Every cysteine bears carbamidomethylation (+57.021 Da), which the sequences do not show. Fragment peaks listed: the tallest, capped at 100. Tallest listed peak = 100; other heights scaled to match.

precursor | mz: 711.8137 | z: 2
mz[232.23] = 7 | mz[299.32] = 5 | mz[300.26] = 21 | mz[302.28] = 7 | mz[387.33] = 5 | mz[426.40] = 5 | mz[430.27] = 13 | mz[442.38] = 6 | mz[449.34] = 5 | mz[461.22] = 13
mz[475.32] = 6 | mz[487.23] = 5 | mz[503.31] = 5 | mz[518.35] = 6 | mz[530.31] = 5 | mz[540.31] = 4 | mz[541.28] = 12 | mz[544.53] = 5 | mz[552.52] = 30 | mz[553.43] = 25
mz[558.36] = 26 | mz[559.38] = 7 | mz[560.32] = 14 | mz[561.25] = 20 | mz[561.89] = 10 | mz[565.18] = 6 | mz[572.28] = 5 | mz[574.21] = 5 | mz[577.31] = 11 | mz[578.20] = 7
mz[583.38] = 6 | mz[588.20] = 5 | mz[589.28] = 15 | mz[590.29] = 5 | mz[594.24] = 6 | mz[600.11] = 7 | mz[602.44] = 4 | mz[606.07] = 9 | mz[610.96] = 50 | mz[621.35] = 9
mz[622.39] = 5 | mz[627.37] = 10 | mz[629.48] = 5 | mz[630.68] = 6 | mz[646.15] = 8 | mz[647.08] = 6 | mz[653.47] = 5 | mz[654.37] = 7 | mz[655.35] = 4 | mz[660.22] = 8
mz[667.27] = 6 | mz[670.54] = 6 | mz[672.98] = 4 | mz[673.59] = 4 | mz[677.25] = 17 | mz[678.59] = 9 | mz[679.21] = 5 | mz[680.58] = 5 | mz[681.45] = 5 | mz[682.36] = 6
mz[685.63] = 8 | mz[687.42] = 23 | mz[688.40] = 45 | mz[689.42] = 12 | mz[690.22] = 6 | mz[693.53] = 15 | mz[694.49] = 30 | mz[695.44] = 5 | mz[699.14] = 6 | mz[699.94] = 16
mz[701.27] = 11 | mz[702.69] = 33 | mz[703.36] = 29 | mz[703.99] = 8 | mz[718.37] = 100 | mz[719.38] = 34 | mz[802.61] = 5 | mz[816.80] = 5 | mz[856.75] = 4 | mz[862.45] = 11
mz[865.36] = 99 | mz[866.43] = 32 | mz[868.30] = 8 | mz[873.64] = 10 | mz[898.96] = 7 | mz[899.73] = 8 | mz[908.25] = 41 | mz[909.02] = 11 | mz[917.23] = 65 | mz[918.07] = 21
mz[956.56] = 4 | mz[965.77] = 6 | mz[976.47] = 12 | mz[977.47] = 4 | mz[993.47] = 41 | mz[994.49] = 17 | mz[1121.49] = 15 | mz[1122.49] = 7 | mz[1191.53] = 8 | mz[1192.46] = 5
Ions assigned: y2 +GR = 232.23, y4 +ND = 461.22, y5 +C = 621.35, y6 +P = 718.37, y7 +F = 865.36, y8 +Q = 993.47, y9 +Q = 1121.49, y9^2+ = 561.25, y10^2+ +V = 610.96, b3 +MAV = 302.28, b4 +Q = 430.27, b5 +Q = 558.36, b10 = 1191.53, y6-NH3 = 701.27, y8-NH3 = 976.47, b5-H2O = 540.31, b5-NH3 = 541.28, b6-H2O = 687.42, b6-NH3 = 688.40, a5 = 530.31, precursor-H2O^2+ = 702.69, b5 isotope = 559.38, b6-NH3 isotope = 689.42, y6 isotope = 719.38, y7 isotope = 866.43, y8-NH3 isotope = 977.47, y8 isotope = 994.49, y9 isotope = 1122.49, b10 isotope = 1192.46
Putative peptide: MAVQQFPCNDGR
Reliability: 0.99
PTMs: only the fixed ones; Elemental formula: C58H91N19O19S2; Matched intensity: 49%; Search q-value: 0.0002; Observed mass: 1421.613 Da; Stretches of unproven order: M1-A2, N9-D10, G11-R12

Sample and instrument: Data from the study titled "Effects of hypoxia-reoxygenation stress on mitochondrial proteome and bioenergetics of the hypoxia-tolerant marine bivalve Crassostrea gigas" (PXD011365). Sample organism: Magallana gigas. The proteins underwent trypsin digestion. MS2 fragmentation method: CID. The fragment scans are low resolution (about ±0.5 m/z).